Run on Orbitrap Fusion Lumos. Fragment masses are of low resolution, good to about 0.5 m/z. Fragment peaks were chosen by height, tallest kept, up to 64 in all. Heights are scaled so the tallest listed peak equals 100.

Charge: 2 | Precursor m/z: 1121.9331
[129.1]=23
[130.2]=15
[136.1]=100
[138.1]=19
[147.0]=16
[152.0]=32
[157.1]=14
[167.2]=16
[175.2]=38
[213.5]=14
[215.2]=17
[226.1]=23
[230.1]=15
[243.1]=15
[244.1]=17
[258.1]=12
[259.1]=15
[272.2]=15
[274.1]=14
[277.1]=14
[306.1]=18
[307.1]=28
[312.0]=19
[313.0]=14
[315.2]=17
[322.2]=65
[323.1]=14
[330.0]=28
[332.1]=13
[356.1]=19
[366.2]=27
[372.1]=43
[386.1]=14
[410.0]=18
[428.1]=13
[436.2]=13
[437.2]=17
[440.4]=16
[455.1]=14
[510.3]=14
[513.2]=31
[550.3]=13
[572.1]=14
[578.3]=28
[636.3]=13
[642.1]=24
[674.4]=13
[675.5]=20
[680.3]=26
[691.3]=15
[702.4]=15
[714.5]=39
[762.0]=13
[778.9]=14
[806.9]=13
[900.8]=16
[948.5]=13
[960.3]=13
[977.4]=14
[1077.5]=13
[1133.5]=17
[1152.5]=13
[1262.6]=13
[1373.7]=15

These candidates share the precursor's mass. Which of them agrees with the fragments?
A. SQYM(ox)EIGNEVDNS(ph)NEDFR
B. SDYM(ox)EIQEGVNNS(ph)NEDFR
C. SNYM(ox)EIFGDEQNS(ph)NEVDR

Result: B, SDYM(ox)EIQEGVNNS(ph)NEDFR. Tally of matched b and y ions: 4 for A, 7 for B and 1 for C.

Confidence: 99%
Assigned peaks:
m/z 136.1: immonium Y
m/z 157.1: y1-H2O
m/z 175.2: y1
m/z 322.2: y2
m/z 366.2: b3
m/z 437.2: y3
m/z 513.2: b4
m/z 642.1: b5
m/z 680.3: y5
m/z 977.4: y8-H3PO4
m/z 1133.5: y10-H3PO4
m/z 1262.6: y11-H3PO4